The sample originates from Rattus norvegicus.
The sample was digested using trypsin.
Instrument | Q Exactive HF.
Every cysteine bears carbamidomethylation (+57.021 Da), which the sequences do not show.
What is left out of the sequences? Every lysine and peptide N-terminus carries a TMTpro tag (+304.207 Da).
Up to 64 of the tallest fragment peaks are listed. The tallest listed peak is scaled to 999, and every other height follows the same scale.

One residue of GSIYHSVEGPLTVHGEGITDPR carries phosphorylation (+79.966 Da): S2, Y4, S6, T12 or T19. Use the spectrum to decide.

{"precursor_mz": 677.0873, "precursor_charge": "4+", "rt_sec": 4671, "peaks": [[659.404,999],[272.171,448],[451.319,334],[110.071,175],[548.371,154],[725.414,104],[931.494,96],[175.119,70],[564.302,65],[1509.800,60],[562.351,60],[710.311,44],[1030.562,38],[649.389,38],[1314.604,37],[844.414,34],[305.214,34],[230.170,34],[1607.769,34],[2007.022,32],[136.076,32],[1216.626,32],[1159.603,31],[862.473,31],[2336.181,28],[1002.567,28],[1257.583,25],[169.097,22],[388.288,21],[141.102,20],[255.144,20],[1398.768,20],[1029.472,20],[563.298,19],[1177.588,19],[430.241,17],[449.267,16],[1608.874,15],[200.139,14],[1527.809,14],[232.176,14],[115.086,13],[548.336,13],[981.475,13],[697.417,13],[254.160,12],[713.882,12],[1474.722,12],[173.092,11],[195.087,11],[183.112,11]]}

Result: site S6, GSIYHS(+79.97)VEGPLTVHGEGITDPR. b4 at 725.414 and b5 at 862.473 can be explained by S6 but not by Y4. Checked against b3 at 562.351, b4 at 725.414 and b5 at 862.473: S6 fits, no fit for S2. b6 at 1029.472, b8 at 1257.583 and b9 at 1314.604 will fit S6 but will not fit T12.

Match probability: 99%
Labelled peaks: 272.171 -> y2; 110.071 -> Imm-H; 725.414 -> b4; 931.494 -> b6-H3PO4; 175.119 -> y1; 562.351 -> b3; 1030.562 -> b7-H3PO4; 1314.604 -> b9; 844.414 -> y8; 305.214 -> whole tag; 1607.769 -> b12-H2O; 2007.022 -> b17-H3PO4; 136.076 -> Imm-Y; 1216.626 -> b9-H3PO4; 1159.603 -> b8-H3PO4; 862.473 -> b5; 2336.181 -> b20-H3PO4; 1257.583 -> b8; 255.144 -> y2-NH3; 1029.472 -> b6; 449.267 -> b2; 1527.809 -> b12-H3PO4; 981.475 -> y9; 697.417 -> a4; 254.160 -> y2-H2O; 713.882 -> b11-H3PO4^2+; 195.087 -> internal HG